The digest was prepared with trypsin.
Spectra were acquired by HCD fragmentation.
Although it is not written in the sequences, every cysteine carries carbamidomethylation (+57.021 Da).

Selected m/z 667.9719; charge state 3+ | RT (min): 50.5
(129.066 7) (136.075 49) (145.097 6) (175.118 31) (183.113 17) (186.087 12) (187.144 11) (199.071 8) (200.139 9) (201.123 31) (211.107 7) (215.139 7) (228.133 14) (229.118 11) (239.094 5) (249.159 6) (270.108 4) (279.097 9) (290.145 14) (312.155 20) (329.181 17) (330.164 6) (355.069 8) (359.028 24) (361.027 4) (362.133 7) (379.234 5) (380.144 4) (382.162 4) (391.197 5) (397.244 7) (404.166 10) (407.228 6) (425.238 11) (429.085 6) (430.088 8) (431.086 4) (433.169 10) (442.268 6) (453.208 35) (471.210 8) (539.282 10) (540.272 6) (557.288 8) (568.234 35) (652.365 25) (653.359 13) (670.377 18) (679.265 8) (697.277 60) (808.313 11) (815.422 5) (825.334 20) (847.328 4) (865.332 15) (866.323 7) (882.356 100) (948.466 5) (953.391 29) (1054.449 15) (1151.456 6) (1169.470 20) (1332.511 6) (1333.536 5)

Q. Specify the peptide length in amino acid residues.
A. 17 amino acid residues.

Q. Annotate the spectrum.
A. internal AG = 129.07; immonium Y = 136.08; y(1) = 175.12; internal GQ = 186.09; internal TL-28 = 187.14; internal LN-28 = 200.14; a(2) = 201.12; b(2)-18 = 211.11; internal TL = 215.14; internal LN = 228.13; b(2) = 229.12; internal YD = 279.10; y(2) = 290.15; b(3)-18 = 312.16; internal TLN = 329.18; b(3) = 330.16; internal YDT-18 = 362.13; internal YDT = 380.14; internal NLY = 391.20; y(6)-18^2 = 404.17; b(4)-18 = 425.24; y(7)-17^2 = 433.17; internal TLNL = 442.27; y(3) = 453.21; b(5)-18 = 539.28; b(5) = 557.29; y(4) = 568.23; b(6)-18 = 652.37; b(6) = 670.38; y(5)-18 = 679.27; y(5) = 697.28; y(6)-17 = 808.31; b(7)-18 = 815.42; y(6) = 825.33; y(7)-17 = 865.33; y(7) = 882.36; b(8) = 948.47; y(8) = 953.39; y(9) = 1054.45; y(10)-18 = 1151.46; y(10) = 1169.47

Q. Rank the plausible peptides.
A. EVTLNLYDTAGQEDYDR
Chance of being right: 0.99